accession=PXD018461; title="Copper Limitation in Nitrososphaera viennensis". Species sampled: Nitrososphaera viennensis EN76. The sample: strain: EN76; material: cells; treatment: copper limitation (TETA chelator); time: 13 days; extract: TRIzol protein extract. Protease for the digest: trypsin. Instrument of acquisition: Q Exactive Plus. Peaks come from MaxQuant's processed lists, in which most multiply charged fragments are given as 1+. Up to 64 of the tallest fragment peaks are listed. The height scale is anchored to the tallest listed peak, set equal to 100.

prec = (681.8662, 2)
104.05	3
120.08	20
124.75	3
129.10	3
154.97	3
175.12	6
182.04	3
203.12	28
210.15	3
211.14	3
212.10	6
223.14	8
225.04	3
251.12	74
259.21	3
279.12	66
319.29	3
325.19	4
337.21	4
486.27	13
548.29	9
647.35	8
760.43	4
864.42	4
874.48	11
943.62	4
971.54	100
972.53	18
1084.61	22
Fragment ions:
175.12 → y1 +R
548.29 → y4 +EML
647.35 → y5 +V
760.43 → y6 +L
874.48 → y7 +N
971.54 → y8 +P
486.27 → y8^2
1084.61 → y9 +L
279.12 → b2 +FM
251.12 → a2
211.14 → int LP
212.10 → int PN
325.19 → int LPN
104.05 → immonium M
120.08 → immonium F
Top candidate: FMLPNLVEMLR [confident]
Monoisotopic mass: 1361.7199 Da
Mass error: -1.5 ppm
Explained intensity: 80%
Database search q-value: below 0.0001
Protein match: Putative CRISPR-associated helicase and HD nuclease Cas3 (cas3-1, A0A060HLA6)
Position in protein: 389-399
Protein's organism: Nitrososphaera viennensis
Measured neutral mass: 1361.718 Da